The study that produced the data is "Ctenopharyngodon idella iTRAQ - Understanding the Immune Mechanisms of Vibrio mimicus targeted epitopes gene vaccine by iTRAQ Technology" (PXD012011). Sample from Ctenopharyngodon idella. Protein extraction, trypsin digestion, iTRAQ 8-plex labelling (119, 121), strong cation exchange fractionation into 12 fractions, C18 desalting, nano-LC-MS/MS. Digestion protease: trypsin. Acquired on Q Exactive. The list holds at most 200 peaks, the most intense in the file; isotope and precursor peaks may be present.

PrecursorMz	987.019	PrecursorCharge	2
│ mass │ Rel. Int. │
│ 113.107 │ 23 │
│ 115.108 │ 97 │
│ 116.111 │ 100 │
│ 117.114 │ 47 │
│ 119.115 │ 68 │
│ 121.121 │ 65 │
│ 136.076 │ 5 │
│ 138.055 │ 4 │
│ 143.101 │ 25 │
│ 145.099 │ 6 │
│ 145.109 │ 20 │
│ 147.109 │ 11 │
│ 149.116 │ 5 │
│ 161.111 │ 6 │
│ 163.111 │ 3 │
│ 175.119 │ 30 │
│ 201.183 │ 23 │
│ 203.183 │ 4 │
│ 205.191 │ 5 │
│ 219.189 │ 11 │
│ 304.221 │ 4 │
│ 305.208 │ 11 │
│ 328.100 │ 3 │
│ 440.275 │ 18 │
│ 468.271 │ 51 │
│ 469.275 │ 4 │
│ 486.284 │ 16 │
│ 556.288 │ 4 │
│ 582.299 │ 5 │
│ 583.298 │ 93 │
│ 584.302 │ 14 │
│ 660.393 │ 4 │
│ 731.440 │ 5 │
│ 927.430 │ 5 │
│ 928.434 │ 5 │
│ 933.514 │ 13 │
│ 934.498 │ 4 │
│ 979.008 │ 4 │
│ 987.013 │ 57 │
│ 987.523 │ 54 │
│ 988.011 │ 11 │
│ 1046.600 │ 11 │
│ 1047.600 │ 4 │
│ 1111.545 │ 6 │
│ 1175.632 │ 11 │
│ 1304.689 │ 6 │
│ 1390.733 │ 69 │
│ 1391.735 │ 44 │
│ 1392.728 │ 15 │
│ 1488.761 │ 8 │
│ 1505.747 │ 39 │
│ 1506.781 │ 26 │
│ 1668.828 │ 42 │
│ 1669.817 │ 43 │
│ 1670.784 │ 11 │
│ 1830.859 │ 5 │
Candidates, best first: {"(+304.21)-YN(+0.98)SQEIAMATVTALR": "99%"}
Modifications: an iTRAQ 8-plex tag on the N-terminus and deamidation on N2; Monoisotopic mass: 1972.0242 Da; Matched intensity: 82%; Cleavages seen: 9 of 14; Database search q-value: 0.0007; Taxon: Ctenopharyngodon idella; Measured neutral mass: 1972.023 Da; Residues whose order the peaks leave open: S3-Q4, T10-L14
Peak annotations: 113.11 reporter ion, 115.11 reporter ion, 116.11 reporter ion, 117.11 reporter ion, 119.12 reporter ion, 121.12 reporter ion, 136.08 imm Y, 175.12 y1, 440.28 a1, 468.27 b1, 469.28 b1 M+1, 583.30 b2, 584.30 b2 M+1, 660.39 y6, 731.44 y7, 927.43 b5, 928.43 b5 M+1, 933.51 y9, 987.01 precursor++, 987.52 precursor++ M+1, 1046.60 y10, 1047.60 y10 M+1, 1111.55 b7, 1175.63 y11, 1390.73 y13, 1391.74 y13 M+1, 1392.73 y13 M+2, 1488.76 y14-NH3, 1505.75 y14, 1668.83 b13-NH3, 1669.82 b13-NH3 M+1